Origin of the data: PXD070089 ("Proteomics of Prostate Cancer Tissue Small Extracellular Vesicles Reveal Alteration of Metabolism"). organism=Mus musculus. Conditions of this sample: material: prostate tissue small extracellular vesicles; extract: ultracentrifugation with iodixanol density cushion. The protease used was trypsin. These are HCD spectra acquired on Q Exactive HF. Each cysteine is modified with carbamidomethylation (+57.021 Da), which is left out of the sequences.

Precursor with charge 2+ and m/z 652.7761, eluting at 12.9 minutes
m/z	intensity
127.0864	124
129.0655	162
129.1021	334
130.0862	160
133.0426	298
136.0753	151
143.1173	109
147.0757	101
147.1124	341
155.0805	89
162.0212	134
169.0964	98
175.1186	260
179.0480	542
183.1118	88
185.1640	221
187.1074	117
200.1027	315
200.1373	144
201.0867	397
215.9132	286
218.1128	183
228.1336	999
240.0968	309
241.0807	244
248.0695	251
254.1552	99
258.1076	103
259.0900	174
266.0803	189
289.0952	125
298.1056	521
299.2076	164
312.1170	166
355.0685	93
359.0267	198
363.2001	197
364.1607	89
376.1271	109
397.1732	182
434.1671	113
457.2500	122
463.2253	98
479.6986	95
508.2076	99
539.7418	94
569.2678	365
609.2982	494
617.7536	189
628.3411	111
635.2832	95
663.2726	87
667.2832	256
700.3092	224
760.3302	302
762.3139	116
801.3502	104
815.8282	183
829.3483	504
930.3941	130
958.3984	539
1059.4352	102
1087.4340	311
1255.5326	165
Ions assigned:
m/z 200.1027: y2-H2O
m/z 201.0867: y2-NH3
m/z 218.1128: y2
m/z 479.6986: b8++
m/z 569.2678: b5
m/z 700.3092: b6
m/z 801.3502: a7
m/z 829.3483: b7
m/z 930.3941: a8
m/z 958.3984: b8
m/z 1059.4352: a9
m/z 1087.4340: b9
Hits: {"RPAEDMEEEQA": "near certain, 99%"}
Precursor error: +2.0 ppm
Source protein: Heterogeneous nuclear ribonucleoprotein K (Hnrnpk, P61979)
Neutral mass: 1303.538 Da
Termini: one end was not made by the enzyme